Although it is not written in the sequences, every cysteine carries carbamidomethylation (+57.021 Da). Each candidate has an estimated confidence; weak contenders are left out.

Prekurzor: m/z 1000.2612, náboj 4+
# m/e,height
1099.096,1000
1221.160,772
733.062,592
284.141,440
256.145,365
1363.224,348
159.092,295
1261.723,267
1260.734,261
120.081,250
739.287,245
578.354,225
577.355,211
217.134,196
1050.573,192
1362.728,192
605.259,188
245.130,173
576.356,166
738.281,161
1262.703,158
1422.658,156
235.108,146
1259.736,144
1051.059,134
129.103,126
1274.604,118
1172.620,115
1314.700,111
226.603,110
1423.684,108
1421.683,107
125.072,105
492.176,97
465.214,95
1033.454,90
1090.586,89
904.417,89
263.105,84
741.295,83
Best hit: DFDNIAEVELGAPWPFPPLEATATLAHKFELLGTCK [good]
Modified residues: only the fixed ones
Formula: C185H277N43O54S
Precursor error: +4.6 ppm
Bond coverage: 11 of 35
Residues whose order the peaks leave open: D1-F2, D3-N4, A6-V8, L10-A12, P13-W14, P18-L32, G33-K36
Interpreted peaks:
F immonium	120.081
y1-18	129.103
W immonium	159.092
internal-PF-28	217.134
a2	235.108
internal-PF	245.130
internal-PW-28	256.145
b2	263.105
internal-PW	284.141
y4	465.214
b4	492.176
b5	605.259
y20^3	733.062
b8	904.417
b9	1033.454
y19^2	1050.573
y20-17^2	1090.586
y20^2	1099.096
y21^2	1172.620
y22^2	1221.160
b12	1274.604
y24^2	1362.728
y24^2+i	1363.224

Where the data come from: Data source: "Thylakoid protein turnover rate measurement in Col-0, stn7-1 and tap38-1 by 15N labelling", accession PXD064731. This one is from Arabidopsis thaliana. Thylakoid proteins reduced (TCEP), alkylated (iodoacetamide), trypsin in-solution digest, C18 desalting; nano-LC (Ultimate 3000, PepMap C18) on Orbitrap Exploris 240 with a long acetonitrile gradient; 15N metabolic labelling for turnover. The sample: strain: Col-0; genotype: wild type; treatment: 15N metabolic labelling. Protease for the digest: trypsin. Note that the data were acquired on Orbitrap Exploris 240 with HCD fragmentation.